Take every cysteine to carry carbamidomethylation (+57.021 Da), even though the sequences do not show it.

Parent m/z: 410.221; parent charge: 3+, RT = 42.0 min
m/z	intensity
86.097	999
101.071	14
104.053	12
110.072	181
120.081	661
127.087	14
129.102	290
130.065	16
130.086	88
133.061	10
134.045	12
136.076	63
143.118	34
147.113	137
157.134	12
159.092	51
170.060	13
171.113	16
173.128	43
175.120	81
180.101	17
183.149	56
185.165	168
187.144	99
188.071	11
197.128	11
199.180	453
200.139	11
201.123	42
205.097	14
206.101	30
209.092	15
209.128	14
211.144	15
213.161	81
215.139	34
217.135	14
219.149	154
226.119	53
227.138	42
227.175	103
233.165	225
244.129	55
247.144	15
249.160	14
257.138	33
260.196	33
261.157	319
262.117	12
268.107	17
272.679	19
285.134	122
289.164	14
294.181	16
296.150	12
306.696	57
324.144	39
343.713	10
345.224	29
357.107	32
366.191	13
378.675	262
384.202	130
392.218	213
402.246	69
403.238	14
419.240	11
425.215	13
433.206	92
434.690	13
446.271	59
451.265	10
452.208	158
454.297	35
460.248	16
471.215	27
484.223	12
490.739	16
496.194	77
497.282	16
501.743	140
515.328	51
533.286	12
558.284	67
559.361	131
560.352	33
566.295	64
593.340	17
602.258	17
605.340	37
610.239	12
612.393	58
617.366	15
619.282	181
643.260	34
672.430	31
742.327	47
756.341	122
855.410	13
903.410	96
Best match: LLVFHWGDNK, 99%
Chemical formula: C59H85N15O14
Calculated monoisotopic mass: 1227.6400 Da
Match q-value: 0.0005
Observed mass: 1227.641 Da
Order taken from the database: G7-D8
Fragment matches:
- y1, 147.113
- y2, 261.157
- y4, 433.206
- y5, 619.282
- y6, 756.341
- y6++, 378.675
- y7, 903.410
- y7++, 452.208
- y8++, 501.743
- y9++, 558.284
- b2, 227.175
- y1-H2O, 129.102
- y1-NH3, 130.086
- y2-NH3, 244.129
- y5-NH3, 602.258
- a2, 199.180
- int(LV-CO), 185.165
- int(LV), 213.161
- int(VF-CO), 219.149
- int(VF), 247.144
- int(FH-CO), 257.138
- int(FH), 285.134
- int(HW-CO), 296.150
- int(HW), 324.144
- int(VFH), 384.202
- int(FHW), 471.215
- int(HWGD), 496.194
- Imm-L/I, 86.097
- Imm-H, 110.072
- Imm-F, 120.081
- Imm-W, 159.092

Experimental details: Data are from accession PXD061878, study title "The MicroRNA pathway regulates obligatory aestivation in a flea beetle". The analysed material came from Psylliodes chrysocephalus. Recorded for this sample: material: whole body, adult females (pool of 4). Protein cleavage by trypsin. Precursors were fragmented using HCD; instrument: Q Exactive.